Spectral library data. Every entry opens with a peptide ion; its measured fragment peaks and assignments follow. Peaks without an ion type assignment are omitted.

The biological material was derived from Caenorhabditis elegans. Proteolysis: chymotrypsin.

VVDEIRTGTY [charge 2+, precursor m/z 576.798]
136.076|7 <Y immonium>
159.076|3 <internal TG>
171.149|59 <a2>
182.081|7 <y1>
199.144|15 <b2>
245.077|4 <internal DE>
314.172|4 <b3>
428.262|3 <internal IRTG>
514.262|4 <internal DEIR>
597.300|7 <y5>
710.384|25 <y6>
821.421|3 <y7-H2O>
839.427|17 <y7>
936.441|6 <y8-H2O>
954.453|100 <y8>
1053.525|19 <y9>
Match probability: 0.99

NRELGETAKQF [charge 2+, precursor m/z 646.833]
120.081|6 <F immonium>
166.086|8 <y1>
173.092|5 <internal TA>
200.139|15 <internal AK>
254.125|11 <b2-NH3>
257.161|5 <internal KQ>
271.152|6 <b2>
276.134|51 <y2-H2O>
294.145|14 <y2>
383.168|6 <b3-NH3>
422.240|11 <y3>
513.278|8 <b4>
570.300|8 <b5>
671.348|8 <a6>
682.315|5 <b6-NH3>
699.343|34 <b6>
772.395|12 <a7>
782.381|13 <b7-H2O>
800.392|34 <b7>
843.433|71 <a8>
853.418|9 <b8-H2O>
871.429|90 <b8>
981.512|4 <b9-H2O>
982.497|9 <b9-NH3>
999.524|100 <b9>
1109.572|33 <b10-H2O>
1127.582|55 <b10>
Match probability: 0.99

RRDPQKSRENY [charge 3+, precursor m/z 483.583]
136.076|5 <Y immonium>
182.082|2 <y1>
226.119|3 <internal PQ>
296.184|2 <b2-NH3>
313.210|6 <b2>
369.189|3 <internal RDP>
411.211|17 <b3-NH3>
428.238|100 <b3>
477.582|2 <parent-H2O^3>
525.290|2 <b4>
581.269|1 <y4>
597.348|1 <internal PQKSR>
625.355|1 <a5>
636.323|2 <b5-NH3>
653.350|1 <b5>
668.302|9 <y5>
726.391|1 <internal PQKSRE>
796.397|10 <y6>
906.447|1 <y7-H2O>
907.430|1 <y7-NH3>
924.455|3 <y7>
1003.497|1 <y8-H2O>
1004.484|4 <y8-NH3>
1007.552|1 <b8-NH3>
1021.509|45 <y8>
1125.627|1 <a9>
1136.597|3 <b9-NH3>
1153.626|2 <b9>
1250.638|4 <b10-NH3>
Match probability: 0.99

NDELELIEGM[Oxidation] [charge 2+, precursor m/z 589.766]
159.076|63 <y2-CH4SO>
166.053|100 <y1>
199.181|24 <internal LI-CO>
202.083|8 <a2>
213.050|7 <b2-NH3>
215.139|41 <internal EL-CO>
223.075|92 <y2>
225.124|10 <internal EL-H2O>
227.175|15 <internal LI>
230.077|46 <b2>
243.134|40 <internal EL>
245.077|14 <internal DE>
334.107|61 <y3-H2O>
352.117|10 <y3>
356.218|15 <internal LEL>
359.120|66 <b3>
455.179|10 <b4-NH3>
465.203|6 <y4>
472.204|22 <b4>
573.251|8 <a5>
584.222|9 <b5-NH3>
601.248|17 <b5>
696.318|10 <b6-H2O>
Match probability: 0.99